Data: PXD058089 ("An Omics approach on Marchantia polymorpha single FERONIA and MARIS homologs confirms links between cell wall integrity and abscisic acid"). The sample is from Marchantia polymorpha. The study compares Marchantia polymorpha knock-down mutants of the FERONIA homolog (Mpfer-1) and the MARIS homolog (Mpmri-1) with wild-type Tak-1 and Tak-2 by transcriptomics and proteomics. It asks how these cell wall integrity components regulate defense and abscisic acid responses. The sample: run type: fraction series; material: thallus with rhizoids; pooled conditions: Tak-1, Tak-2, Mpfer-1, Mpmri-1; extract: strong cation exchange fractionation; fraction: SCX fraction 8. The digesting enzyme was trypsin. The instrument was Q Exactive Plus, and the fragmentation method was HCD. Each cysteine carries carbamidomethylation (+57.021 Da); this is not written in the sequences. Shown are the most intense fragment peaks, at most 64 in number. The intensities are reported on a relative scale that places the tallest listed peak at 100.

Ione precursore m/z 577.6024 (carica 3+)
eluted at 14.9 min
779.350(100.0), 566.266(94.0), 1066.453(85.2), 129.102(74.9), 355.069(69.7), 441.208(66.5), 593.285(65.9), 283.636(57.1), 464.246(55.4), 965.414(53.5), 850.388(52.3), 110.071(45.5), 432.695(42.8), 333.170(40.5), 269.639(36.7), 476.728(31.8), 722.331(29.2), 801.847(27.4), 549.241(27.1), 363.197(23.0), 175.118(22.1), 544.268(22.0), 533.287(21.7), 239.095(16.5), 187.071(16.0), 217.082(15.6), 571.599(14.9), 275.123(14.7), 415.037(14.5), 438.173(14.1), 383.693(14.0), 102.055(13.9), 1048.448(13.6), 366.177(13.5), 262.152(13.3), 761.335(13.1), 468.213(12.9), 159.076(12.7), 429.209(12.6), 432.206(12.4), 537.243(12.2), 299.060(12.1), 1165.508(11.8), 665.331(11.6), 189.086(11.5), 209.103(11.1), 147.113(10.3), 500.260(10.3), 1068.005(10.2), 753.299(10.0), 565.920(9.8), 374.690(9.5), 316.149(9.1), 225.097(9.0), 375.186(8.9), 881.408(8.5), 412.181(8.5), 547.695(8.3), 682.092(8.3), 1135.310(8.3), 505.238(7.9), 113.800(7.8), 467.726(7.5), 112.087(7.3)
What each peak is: {"779.350": "y7", "566.266": "b5", "1066.453": "y10", "441.208": "b8²⁺", "593.285": "y5", "283.636": "b5²⁺", "464.246": "y4", "965.414": "y9", "850.388": "y8", "110.071": "immonium H", "432.695": "b8-NH3²⁺", "333.170": "b6²⁺", "476.728": "b9²⁺", "722.331": "y6", "801.847": "y15²⁺", "549.241": "b5-NH3", "363.197": "y3", "175.118": "y1", "187.071": "int. DA", "217.082": "int. TD", "571.599": "p-H2O³⁺", "275.123": "b5-NH3²⁺", "438.173": "int. NDAH", "383.693": "b7²⁺", "102.055": "immonium E", "1048.448": "y10-H2O", "262.152": "y2", "761.335": "y7-H2O", "468.213": "b9-NH3²⁺", "159.076": "int. DA-CO", "429.209": "b4", "432.206": "b8-H2O²⁺", "665.331": "b6", "189.086": "int. TS", "209.103": "int. AH", "374.690": "b7-H2O²⁺", "316.149": "int. VTD", "375.186": "b7-NH3²⁺", "881.408": "b8", "412.181": "b4-NH3", "505.238": "b10²⁺", "467.726": "b9-H2O²⁺", "112.087": "immonium R-NH3"}
Ranking:
#1 KNDAHVTDAGEETTSR, probability 99%
Calculated mass: 1729.7867 Da | Mass error: -0.8 ppm | Backbone bonds with an ion: 13 of 15 | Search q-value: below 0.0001 | Order not shown by the fragments: N2-A4